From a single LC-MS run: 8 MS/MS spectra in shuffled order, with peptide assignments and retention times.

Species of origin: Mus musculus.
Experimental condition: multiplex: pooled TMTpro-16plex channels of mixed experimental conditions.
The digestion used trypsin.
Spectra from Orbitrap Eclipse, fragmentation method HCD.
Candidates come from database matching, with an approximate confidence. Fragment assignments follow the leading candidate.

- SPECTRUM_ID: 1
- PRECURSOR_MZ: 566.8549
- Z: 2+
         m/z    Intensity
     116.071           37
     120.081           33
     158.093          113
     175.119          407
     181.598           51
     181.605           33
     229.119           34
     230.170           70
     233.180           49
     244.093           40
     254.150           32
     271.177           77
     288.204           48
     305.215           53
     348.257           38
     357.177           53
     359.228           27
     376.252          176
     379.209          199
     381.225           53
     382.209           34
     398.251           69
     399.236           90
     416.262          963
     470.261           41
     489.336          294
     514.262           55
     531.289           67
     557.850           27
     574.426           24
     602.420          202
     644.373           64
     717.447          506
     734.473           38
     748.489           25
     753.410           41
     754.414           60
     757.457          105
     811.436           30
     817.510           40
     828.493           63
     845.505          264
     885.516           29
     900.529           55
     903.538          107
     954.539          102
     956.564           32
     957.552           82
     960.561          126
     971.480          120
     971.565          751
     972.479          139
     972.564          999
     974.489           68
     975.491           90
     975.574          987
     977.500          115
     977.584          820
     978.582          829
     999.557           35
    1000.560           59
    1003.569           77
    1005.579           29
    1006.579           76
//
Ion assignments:
y1-NH3+: 158.093
y1+: 175.119
y2-NH3+: 271.177
y2+: 288.204
intact tag: 305.215
a1+: 348.257
LDQ internal: 357.177
b1+: 376.252
y3-H2O+: 398.251
y3-NH3+: 399.236
y3+: 416.262
LLDQ internal: 470.261
b2+: 489.336
y4-NH3+: 514.262
y4+: 531.289
p-H2O++: 557.850
a3+: 574.426
b3+: 602.420
y5+: 644.373
b4+: 717.447
y6+: 757.457
a5+: 817.510
b5+: 845.505
Peptide matches:
* [TMTpro]-ALLDQIR	99%
RT: 25.0 min

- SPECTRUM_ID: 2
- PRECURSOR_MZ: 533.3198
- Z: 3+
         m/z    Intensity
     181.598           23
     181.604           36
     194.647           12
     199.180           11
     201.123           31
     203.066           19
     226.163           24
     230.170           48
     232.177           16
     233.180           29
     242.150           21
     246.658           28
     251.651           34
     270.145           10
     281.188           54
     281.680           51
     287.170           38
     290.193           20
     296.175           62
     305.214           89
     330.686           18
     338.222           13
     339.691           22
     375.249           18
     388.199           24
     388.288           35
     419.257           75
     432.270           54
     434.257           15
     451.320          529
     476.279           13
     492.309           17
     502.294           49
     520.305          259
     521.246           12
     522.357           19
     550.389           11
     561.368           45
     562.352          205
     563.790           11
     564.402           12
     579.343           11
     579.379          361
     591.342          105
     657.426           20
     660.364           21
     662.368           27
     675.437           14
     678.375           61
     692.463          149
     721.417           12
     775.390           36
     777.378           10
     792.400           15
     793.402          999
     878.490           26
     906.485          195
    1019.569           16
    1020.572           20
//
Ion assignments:
SD internal: 203.066
y1++: 226.163
LQ internal: 242.150
y2-NH3++: 281.680
y2++: 290.193
intact tag: 305.214
y3-NH3++: 338.222
b1+: 419.257
y1+: 451.320
a2+: 492.309
b2-H2O+: 502.294
b2+: 520.305
y2-H2O+: 561.368
y2-NH3+: 562.352
y2+: 579.379
b3+: 591.342
b4-H2O+: 660.364
y3-NH3+: 675.437
b4+: 678.375
y3+: 692.463
b5-H2O+: 775.390
b5+: 793.402
a6+: 878.490
b6+: 906.485
b7+: 1019.569
b7+ 13C: 1020.572
Peptide matches:
* [TMTpro]-NTASDILQK[TMTpro]	99%
RT: 18.5 min

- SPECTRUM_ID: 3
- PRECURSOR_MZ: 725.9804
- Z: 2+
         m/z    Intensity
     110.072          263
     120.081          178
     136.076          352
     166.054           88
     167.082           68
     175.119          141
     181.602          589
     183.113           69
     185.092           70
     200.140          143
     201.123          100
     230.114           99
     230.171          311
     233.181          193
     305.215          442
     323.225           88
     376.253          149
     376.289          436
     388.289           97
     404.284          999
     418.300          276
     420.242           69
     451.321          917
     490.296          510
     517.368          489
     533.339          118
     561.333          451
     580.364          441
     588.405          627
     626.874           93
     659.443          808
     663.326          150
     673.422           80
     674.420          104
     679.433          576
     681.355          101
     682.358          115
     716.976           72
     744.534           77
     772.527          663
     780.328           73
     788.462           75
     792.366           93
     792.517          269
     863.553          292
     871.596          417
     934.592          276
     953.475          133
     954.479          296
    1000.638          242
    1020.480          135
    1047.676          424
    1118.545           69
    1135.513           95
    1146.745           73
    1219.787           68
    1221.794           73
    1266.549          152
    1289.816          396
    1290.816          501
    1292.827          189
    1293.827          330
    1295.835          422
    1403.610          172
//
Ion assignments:
intact tag: 305.215
a1+: 376.289
b1+: 404.284
y1+: 451.321
b2+: 517.368
y2+: 580.364
b3+: 588.405
b4+: 659.443
y3+: 679.433
p-H2O++: 716.976
a5+: 744.534
b5+: 772.527
y4+: 792.517
y5+: 863.553
b6+: 871.596
y6+: 934.592
b7+: 1000.638
y7+: 1047.676
Peptide matches:
* [TMTpro]-VLAAIVEK[TMTpro]	99%
RT: 50.0 min

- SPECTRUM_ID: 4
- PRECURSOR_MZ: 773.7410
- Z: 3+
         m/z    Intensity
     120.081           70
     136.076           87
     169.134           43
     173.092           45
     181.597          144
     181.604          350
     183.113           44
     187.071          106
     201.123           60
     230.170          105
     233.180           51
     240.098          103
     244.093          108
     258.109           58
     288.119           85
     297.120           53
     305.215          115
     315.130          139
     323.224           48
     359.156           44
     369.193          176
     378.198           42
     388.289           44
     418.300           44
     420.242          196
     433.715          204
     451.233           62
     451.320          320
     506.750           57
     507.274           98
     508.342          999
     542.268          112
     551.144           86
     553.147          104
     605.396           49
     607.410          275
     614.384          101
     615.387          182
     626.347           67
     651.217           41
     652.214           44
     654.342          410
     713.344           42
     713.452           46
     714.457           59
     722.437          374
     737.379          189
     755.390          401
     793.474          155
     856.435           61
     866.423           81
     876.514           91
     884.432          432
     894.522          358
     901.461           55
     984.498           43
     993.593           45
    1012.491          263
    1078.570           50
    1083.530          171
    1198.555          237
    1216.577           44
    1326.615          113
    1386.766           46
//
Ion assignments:
imm. F: 120.081
TA internal: 173.092
VT-H2O internal: 183.113
AD internal: 187.071
VT internal: 201.123
EQ-H2O internal: 240.098
DQ internal: 244.093
EQ internal: 258.109
TAD internal: 288.119
intact tag: 305.215
QAD internal: 315.130
TEQ internal: 359.156
b1+: 420.242
y1+: 451.320
b2+: 507.274
y2+: 508.342
y3+: 607.410
a3+: 626.347
b3+: 654.342
y4+: 722.437
b4-H2O+: 737.379
b4+: 755.390
y5+: 793.474
a5+: 856.435
b5-H2O+: 866.423
y6-H2O+: 876.514
b5+: 884.432
y6+: 894.522
a6+: 984.498
y7+: 993.593
b6+: 1012.491
b7+: 1083.530
b8+: 1198.555
b9+: 1326.615
Peptide matches:
* [TMTpro]-DSFTEQADQVTADVGK[TMTpro]	99%
RT: 34.6 min

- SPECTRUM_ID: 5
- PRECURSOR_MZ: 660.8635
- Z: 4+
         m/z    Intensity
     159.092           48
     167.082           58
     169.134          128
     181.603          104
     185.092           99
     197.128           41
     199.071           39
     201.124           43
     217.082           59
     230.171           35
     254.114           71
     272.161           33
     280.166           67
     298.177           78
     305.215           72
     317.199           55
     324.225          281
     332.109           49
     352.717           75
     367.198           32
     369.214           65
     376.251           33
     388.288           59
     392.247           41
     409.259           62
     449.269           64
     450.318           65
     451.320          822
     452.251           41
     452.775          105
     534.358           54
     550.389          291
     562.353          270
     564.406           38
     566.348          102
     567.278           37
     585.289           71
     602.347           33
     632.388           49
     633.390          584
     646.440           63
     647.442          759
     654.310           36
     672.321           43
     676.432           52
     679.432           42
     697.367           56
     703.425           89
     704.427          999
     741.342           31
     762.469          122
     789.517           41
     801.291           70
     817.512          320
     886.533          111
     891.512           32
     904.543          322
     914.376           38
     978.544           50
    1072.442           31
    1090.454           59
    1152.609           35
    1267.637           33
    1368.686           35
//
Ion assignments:
SP-H2O internal: 167.082
PV-CO internal: 169.134
SP internal: 185.092
PV internal: 197.128
TD-H2O internal: 199.071
LS internal: 201.124
TD internal: 217.082
ALS internal: 272.161
LSP-H2O internal: 280.166
LSP internal: 298.177
intact tag: 305.215
y3++: 324.225
SED internal: 332.109
ALSP internal: 369.214
b1+: 392.247
b2+: 449.269
y1+: 451.320
a3+: 534.358
y2+: 550.389
b3+: 562.353
PSLATD internal: 585.289
b4+: 633.390
y3+: 647.442
a5+: 676.432
b5+: 704.427
y4+: 762.469
a6+: 789.517
b6+: 817.512
b7-H2O+: 886.533
y5+: 891.512
b7+: 904.543
y6+: 978.544
y8+: 1152.609
y9+: 1267.637
y10+: 1368.686
Peptide matches:
* [TMTpro]-SGLAALSPSLATDSSSEDPVK[TMTpro]	99%
RT: 44.6 min

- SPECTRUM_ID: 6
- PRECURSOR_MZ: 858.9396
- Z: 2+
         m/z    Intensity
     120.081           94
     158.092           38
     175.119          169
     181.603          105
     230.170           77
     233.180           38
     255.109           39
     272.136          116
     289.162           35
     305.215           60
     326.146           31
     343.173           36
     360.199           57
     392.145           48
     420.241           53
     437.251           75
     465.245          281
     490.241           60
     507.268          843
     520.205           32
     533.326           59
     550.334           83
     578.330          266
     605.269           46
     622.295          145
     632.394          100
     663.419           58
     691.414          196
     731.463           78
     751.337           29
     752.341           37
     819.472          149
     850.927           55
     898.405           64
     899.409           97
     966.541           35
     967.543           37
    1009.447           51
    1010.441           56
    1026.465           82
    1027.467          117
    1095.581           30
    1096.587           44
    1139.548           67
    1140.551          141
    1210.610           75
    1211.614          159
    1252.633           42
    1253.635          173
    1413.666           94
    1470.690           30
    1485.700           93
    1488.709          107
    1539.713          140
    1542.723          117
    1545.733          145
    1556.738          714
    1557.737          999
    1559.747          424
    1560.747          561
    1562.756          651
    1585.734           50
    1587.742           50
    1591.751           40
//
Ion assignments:
imm. F: 120.081
y1-NH3+: 158.092
y1+: 175.119
y2-NH3+: 272.136
y2+: 289.162
intact tag: 305.215
y3-NH3+: 343.173
y3+: 360.199
FED internal: 392.145
a1+: 437.251
b1+: 465.245
y4-NH3+: 490.241
y4+: 507.268
QFED internal: 520.205
a2+: 550.334
b2+: 578.330
y5-NH3+: 605.269
y5+: 622.295
a3+: 663.419
b3+: 691.414
y6+: 751.337
b4+: 819.472
y7+: 898.405
b5+: 966.541
b5+ 13C: 967.543
y8-NH3+: 1009.447
y8+: 1026.465
b6+: 1095.581
y9+: 1139.548
b7+: 1210.610
y10+: 1252.633
Peptide matches:
* [TMTpro]-C[Carbamidomethyl]LIQFEDFANR	99%
RT: 47.4 min

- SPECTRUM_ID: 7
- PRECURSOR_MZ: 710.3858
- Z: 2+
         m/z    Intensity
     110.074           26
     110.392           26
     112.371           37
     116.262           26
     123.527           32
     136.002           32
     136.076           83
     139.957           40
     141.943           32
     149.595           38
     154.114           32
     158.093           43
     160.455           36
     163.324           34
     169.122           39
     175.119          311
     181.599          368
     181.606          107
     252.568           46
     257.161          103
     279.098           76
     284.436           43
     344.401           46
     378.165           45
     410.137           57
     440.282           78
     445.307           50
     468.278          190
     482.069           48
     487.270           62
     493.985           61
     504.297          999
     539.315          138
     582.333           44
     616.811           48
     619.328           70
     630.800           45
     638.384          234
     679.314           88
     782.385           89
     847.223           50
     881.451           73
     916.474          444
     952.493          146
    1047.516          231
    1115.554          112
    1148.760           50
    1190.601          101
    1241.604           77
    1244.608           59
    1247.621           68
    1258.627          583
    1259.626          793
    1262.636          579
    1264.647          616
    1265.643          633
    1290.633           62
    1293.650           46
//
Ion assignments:
imm. Y: 136.076
y1-NH3+: 158.093
y1+: 175.119
y2-NH3+: 257.161
VYD internal: 378.165
YDM internal: 410.137
a1+: 440.282
b1+: 468.278
y4-NH3+: 487.270
y4+: 504.297
b2+: 539.315
y5+: 619.328
b3+: 638.384
y6+: 782.385
y7+: 881.451
b5+: 916.474
y8+: 952.493
b6+: 1047.516
Peptide matches:
* [TMTpro]-YAVYDMVVR	99%
RT: 35.5 min

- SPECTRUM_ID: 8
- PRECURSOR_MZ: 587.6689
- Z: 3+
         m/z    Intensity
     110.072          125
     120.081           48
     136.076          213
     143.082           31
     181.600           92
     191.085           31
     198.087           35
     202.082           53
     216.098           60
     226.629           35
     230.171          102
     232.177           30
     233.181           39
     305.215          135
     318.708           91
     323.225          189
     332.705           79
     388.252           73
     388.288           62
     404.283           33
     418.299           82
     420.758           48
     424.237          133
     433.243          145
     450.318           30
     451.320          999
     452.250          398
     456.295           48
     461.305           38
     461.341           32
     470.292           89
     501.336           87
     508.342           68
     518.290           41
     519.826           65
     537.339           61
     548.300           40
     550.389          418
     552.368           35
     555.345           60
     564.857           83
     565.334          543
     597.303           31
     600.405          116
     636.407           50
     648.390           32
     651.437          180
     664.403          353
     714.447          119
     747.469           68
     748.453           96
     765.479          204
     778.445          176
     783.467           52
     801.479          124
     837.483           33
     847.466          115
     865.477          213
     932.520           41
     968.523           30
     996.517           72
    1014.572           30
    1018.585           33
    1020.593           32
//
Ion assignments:
NT-H2O internal: 198.087
NS internal: 202.082
NT internal: 216.098
intact tag: 305.215
y1+: 451.320
b1+: 452.250
b2-CH4SO+: 501.336
a2+: 537.339
y2+: 550.389
b2+: 565.334
b3-CH4SO+: 600.405
a3+: 636.407
y3+: 651.437
b3+: 664.403
b4-CH4SO+: 714.447
y4-H2O+: 747.469
y4-NH3+: 748.453
y4+: 765.479
b4+: 778.445
b5-CH4SO+: 801.479
a5+: 837.483
b5-H2O+: 847.466
b5+: 865.477
b6-CH4SO+: 932.520
a6+: 968.523
b6+: 996.517
Peptide matches:
* [TMTpro]-M[Oxidation]LVNSMNTVK[TMTpro]	99%
RT: 22.4 min